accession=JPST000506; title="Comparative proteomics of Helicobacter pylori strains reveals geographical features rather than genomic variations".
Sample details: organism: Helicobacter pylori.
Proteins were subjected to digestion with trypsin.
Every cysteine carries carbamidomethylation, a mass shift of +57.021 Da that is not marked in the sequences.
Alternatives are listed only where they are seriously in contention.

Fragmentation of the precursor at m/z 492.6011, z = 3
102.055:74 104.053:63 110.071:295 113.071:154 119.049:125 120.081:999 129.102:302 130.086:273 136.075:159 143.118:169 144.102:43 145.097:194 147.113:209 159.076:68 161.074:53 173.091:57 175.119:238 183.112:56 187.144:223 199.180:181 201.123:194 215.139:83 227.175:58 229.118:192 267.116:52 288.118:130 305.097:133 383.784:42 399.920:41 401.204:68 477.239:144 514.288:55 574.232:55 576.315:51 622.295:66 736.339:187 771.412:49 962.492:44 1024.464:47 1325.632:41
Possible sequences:
1. TADLILINTCSVR, 0.99
Modified residues: only the fixed ones | Formula: C62H110N18O21S | Mass error: +0.1 ppm | Matched intensity: 18% | Cleavages seen: 7 of 12 | Protein match: tRNA-2-methylthio-N(6)-dimethylallyladenosine synthase (miaB, P56131) | Organism: Helicobacter pylori | Measured neutral mass: 1474.781 Da | Residues whose order the peaks leave open: T1-A2, T9-V12
Labelled peaks: {"y1": 175.119, "y5": 622.295, "y6": 736.339, "y8": 962.492, "b2": 173.091, "b3": 288.118, "b4": 401.204, "b5": 514.288, "a2": 145.097}